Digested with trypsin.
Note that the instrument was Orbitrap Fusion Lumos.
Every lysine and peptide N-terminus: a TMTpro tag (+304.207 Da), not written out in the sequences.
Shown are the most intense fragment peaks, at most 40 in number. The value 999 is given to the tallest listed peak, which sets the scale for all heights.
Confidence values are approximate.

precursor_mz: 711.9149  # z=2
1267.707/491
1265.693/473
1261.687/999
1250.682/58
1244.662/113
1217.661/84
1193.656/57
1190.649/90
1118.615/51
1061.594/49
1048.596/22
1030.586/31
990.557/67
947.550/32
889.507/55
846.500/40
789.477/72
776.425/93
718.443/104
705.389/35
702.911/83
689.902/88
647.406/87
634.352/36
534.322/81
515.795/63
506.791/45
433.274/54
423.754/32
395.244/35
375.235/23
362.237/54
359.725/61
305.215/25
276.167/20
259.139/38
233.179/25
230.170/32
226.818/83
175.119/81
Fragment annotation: 175.119 = y1, 276.167 = y2, 375.235 = y3, 634.352 = y6, 705.389 = y7, 776.425 = y8, 889.507 = y9, 990.557 = y10, 1061.594 = y11, 362.237 = b1, 433.274 = b2, 534.322 = b3, 647.406 = b4, 718.443 = b5, 789.477 = b6, 846.500 = b7, 947.550 = b8, 1048.596 = b9, 259.139 = y2-NH3, 1030.586 = b9-H2O, 702.911 = precursor-H2O^2+, 305.215 = whole tag
Candidates:
  GATIAAGTTVTR (confidence 99%)
Mods: only the fixed ones; Chemical formula: C54[13C]7H108N16[15N]2O20; Calculated monoisotopic mass: 1421.8163 Da; Mass error: -0.7 ppm; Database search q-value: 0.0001; Order taken from the database: none